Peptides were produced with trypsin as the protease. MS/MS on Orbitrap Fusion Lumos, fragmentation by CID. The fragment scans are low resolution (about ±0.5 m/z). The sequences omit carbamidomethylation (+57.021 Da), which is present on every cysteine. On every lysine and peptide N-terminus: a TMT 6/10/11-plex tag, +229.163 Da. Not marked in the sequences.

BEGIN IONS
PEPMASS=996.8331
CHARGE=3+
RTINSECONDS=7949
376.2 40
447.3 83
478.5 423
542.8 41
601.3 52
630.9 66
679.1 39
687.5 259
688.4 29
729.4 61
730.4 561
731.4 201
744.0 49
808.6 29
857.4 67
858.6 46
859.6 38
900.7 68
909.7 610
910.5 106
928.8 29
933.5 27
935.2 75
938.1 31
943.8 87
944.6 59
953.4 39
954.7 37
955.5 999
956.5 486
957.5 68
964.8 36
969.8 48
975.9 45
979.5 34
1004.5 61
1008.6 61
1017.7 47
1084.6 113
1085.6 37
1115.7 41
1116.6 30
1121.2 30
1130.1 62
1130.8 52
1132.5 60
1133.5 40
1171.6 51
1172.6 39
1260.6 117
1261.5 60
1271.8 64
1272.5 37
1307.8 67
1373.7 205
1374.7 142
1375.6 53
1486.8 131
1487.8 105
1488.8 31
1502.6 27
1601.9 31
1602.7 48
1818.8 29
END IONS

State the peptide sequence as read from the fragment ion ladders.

Precursor m/z 996.8331, charge 3+, neutral mass 2987.477 Da.

y ladder from the C-terminus, baseline water + proton = 19.018:
y1 376.2: +357.2 = K(+229.16)
y2 447.3: +71.1 = A
y ion 730.4: +283.1 = a gap that may be P + W (this step gives no order)
y ion 955.5: +225.1 = a gap that may be P + Q (this step gives no order)
y ion 1084.6: +129.1 = E
y ion 1171.6: +87.0 = S
y ion 1272.5: +100.9 = T
y ion 1502.6: +230.1 = a gap that may be D + D, or E + T, or M + V (this step gives no order)
Step from the last y ion to MH+: 1485.9 = an unresolved gap

b series (read from the N-terminus; start 1.007, a proton):
b ion 601.3: +600.3 = an unresolved gap
b ion 729.4: +128.1 = Q
b ion 857.4: +128.0 = Q
b ion 1004.5: +147.1 = perhaps F, or M(+15.99)
b ion 1132.5: +128.0 = Q
b ion 1260.6: +128.1 = Q
b ion 1373.7: +113.1 = L/I
b ion 1486.8: +113.1 = L/I
b ion 1601.9: +115.1 = D

Across the two ladders, b 1601.9 to the complement of y 1272.5: 115.1 = D

Combined: [gap 600.3]QQ[gap 147.1]QQLLDDTSE[gap 225.1][gap 283.1]AK. These steps give only the mass of each gap. I and L are not distinguished.

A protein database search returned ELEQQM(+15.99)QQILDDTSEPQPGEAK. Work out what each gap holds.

- (+229.16)-ELE: calculated 600.332, observed 600.3
- M(+15.99): calculated 147.035, observed 147.1
- PQ: calculated 225.111, observed 225.1
- PGE: calculated 283.117, observed 283.1
Calculated mass 2987.480 Da; observed 2987.477 Da.

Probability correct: 99%
Fragment matches:
* 955.5 = y7
* 909.7 = b13^2
* 730.4 = y5
* 956.5 = y7 iso1
* 478.5 = y7^2
* 687.5 = b9^2
* 1373.7 = b9
* 731.4 = y5 iso1
* 1374.7 = b9 iso1
* 1486.8 = b10
* 1260.6 = b8
* 1084.6 = y8
* 1487.8 = b10 iso1
* 943.8 = b14-H2O^2
* 447.3 = y2
* 857.4 = b5
* 1271.8 = b20^2
* 1130.1 = b17^2
* 729.4 = b4
* 1004.5 = b6
* 1008.6 = b15-H2O^2
* 1132.5 = b7
* 1261.5 = b8 iso1
* 1130.8 = y18^2
* 601.3 = b3
* 1171.6 = y9
* 542.8 = y8^2
* 1133.5 = b7 iso1
* 376.2 = y1
* 1172.6 = y9 iso1
* 1085.6 = y8 iso1
* 1272.5 = y10
* 1601.9 = b11
* 808.6 = y13^2
* 1502.6 = y12